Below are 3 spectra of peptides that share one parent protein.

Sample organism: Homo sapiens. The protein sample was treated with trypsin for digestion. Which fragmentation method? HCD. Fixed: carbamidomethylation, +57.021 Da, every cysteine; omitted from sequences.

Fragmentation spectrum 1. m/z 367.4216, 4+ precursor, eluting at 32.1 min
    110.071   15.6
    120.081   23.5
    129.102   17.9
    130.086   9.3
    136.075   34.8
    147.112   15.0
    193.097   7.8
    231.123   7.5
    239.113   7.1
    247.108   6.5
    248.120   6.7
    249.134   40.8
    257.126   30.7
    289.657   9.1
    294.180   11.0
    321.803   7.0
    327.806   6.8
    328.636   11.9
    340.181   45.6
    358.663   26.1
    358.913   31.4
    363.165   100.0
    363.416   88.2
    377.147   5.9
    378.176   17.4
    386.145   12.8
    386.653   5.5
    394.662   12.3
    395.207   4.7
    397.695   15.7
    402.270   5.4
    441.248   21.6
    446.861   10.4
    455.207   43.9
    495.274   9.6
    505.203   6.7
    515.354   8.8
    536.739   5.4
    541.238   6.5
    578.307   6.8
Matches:
* KHEYDDTHFFK (99%)
Matched peaks: y1+ 147.112, y2+ 294.180, y3+ 441.248, y4+ 578.307, y4++ 289.657, y5++ 340.181, y6++ 397.695, y7++ 455.207, y8++ 536.739, y10+++ 446.861, b6++ 394.662, y1-H2O+ 129.102, y1-NH3+ 130.086, b2-NH3+ 249.134, b3-NH3+ 378.176, b4-NH3+ 541.238, b5-NH3++ 328.636, b6-NH3++ 386.145, b8-NH3++ 505.203, prec-NH3++++ 363.165, internal-TH 239.113, H immonium 110.071, F immonium 120.081, Y immonium 136.075, prec-NH3++++ isotope 363.416

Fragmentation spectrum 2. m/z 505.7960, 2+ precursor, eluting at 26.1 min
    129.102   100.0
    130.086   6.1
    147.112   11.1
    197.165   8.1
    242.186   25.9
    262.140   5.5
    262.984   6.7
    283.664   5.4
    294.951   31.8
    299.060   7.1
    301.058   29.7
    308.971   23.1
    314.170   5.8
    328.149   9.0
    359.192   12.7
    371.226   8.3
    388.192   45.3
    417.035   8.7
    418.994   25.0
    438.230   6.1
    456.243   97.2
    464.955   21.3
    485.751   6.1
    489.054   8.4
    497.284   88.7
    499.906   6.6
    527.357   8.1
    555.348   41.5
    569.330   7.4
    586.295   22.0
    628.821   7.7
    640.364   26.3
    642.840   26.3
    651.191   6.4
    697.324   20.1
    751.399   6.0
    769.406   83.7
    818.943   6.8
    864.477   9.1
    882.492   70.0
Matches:
* KIEALPPDK (99%)
Matched peaks: y1+ 147.112, y2+ 262.140, y3+ 359.192, y4+ 456.243, y5+ 569.330, y6+ 640.364, y7+ 769.406, y8+ 882.492, b2+ 242.186, b3+ 371.226, b5+ 555.348, b8+ 864.477, y1-H2O+ 129.102, y1-NH3+ 130.086, y4-H2O+ 438.230, y7-H2O+ 751.399, a5+ 527.357, prec-NH3++ 497.284, internal-IEA 314.170

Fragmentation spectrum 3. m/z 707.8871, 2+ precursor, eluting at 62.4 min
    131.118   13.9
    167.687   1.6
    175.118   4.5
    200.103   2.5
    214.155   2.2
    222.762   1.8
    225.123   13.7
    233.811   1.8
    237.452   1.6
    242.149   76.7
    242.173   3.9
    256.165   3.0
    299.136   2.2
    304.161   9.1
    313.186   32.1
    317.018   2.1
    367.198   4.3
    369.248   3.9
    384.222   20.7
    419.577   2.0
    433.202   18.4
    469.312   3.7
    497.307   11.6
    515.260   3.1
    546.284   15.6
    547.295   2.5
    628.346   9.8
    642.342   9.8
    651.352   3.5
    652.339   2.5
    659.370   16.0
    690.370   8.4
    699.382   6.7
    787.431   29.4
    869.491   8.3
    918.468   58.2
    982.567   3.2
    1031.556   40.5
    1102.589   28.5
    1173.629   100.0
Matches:
* LQAALMQILEER (99%)
Matched peaks: y1+ 175.118, y2+ 304.161, y3+ 433.202, y4+ 546.284, y5+ 659.370, y6+ 787.431, y7+ 918.468, y8+ 1031.556, y9+ 1102.589, y10+ 1173.629, y11++ 651.352, b2+ 242.149, b3+ 313.186, b4+ 384.222, b5+ 497.307, b6+ 628.346, b8+ 869.491, b9+ 982.567, y5-NH3+ 642.342, b2-NH3+ 225.123, b4-NH3+ 367.198, a2+ 214.155, a5+ 469.312, internal-QA 200.103, internal-AAL 256.165

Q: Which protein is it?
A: DENN domain-containing protein 2C (DENND2C, Q68D51).

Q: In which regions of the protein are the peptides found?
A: KHEYDDTHFFK (99-109), KIEALPPDK (152-160), LQAALMQILEER (787-798).

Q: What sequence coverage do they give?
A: 3% coverage, from 32 of 928 residues.